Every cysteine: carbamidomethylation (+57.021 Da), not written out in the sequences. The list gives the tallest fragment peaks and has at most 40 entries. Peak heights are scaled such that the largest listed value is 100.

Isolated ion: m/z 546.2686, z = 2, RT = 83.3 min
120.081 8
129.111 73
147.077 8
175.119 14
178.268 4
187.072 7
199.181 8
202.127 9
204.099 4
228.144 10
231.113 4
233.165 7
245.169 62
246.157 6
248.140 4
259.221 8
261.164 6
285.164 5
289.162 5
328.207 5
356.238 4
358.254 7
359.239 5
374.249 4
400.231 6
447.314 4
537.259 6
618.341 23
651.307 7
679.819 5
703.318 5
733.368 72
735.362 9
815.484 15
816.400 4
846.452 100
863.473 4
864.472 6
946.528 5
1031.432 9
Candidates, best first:
1) QFIGHFGTGQ: fairly high, 90%
Modified residues: none
Theoretical neutral mass: 1090.5196 Da
Mass error: +2.8 ppm
Explained intensity: 8%
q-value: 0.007
Source protein: Octopine ABC transporter, ATP-binding protein (occPe, Q2K073)
Location: 249-258
Organism: Rhizobium etli
Neutral mass: 1090.523 Da
Order not fixed by the main ion series: Q1-F2, G4-T8
Explained peaks: 120.08 immonium F, 147.08 y1, 187.07 y2-NH3, 204.10 y2, 248.14 a2, 537.26 p-H2O++, 703.32 y7, 816.40 y8

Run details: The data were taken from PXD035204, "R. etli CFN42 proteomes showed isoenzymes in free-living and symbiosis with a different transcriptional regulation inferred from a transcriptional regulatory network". Material from Rhizobium etli CFN 42 was analysed. Sample details: strain: CFN42; material: free-living cells; setting: free-living culture; time: 6 h growth; medium: minimal medium with ammonium chloride and succinate. Protease: trypsin. The measurements used LTQ as the mass spectrometer and HCD for fragmentation.